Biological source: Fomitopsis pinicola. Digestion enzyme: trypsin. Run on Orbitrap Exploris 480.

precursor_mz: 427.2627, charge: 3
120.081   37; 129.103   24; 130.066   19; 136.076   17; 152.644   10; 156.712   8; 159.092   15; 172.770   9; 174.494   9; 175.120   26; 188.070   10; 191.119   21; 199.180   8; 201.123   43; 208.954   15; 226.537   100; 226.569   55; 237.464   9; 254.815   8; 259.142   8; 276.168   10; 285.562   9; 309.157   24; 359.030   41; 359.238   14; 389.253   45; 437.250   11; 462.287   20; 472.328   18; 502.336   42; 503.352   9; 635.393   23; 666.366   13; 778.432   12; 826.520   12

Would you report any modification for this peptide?
Modifications to report: none.

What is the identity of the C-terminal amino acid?
Arginine, i.e. R.

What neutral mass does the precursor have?
The calculation (m/z − 1.00728) × 3 returns 1278.766 Da.

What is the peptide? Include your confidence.
DIKPPNILLTR
Posterior probability: 99%
Lower-ranked matches: -

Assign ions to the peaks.
389.25: y3; 201.12: a2; 502.34: y4; 175.12: y1; 309.16: int(PPN); 462.29: y8++; 826.52: y7; 437.25: int(KPPN); 276.17: y2; 259.14: y2-NH3

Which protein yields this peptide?
mitogen-activated protein kinase kinase (DAEQUDRAFT_764222, A0A165RNZ5, Daedalea quercina), residues 252 to 262 (shared; other genes: 1).

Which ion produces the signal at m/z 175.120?
It is y1 at m/z 175.120: the last residue (R), charge 1+.

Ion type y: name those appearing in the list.
y1, y2, y3, y4, y7 and y8.